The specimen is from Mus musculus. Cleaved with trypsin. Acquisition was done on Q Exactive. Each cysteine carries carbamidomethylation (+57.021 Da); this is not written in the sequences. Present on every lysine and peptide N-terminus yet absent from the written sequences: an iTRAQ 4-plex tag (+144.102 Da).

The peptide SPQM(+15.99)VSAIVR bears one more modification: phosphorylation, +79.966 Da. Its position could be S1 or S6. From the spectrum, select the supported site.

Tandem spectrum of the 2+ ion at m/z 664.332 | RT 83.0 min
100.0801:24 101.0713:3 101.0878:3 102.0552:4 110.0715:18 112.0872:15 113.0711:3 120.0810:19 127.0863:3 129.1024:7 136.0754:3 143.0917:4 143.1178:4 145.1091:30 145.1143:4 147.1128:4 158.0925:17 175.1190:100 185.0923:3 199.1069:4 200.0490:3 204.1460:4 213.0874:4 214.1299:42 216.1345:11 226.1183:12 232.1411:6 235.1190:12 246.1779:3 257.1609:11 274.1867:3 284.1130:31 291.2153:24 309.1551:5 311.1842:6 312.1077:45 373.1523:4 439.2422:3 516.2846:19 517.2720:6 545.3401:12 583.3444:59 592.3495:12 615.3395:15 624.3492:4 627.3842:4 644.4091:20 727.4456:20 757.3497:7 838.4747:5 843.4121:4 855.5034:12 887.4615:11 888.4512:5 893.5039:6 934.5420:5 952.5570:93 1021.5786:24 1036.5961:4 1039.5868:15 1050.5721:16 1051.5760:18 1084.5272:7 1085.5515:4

Result: site S1, S(+79.97)PQM(+15.99)VSAIVR. The observation of b1 at 312.1077, y5 at 545.3401 and y6 at 644.4091 is consistent with S1 and inconsistent with S6.

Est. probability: 99%
Annotated peaks: 101.0713 (immonium Q) | 112.0872 (immonium R-NH3) | 145.1091 (whole tag) | 158.0925 (y1-NH3) | 175.1190 (y1) | 257.1609 (y2-NH3) | 274.1867 (y2) | 284.1130 (a1) | 311.1842 (b2-H3PO4) | 312.1077 (b1) | 373.1523 (PQM(+15.99) internal) | 439.2422 (b3-H3PO4) | 545.3401 (y5) | 615.3395 (precursor-H3PO4++) | 627.3842 (y6-NH3) | 644.4091 (y6) | 727.4456 (y7-CH4SO) | 843.4121 (b7-H3PO4) | 855.5034 (y8-CH4SO) | 952.5570 (y9-CH4SO)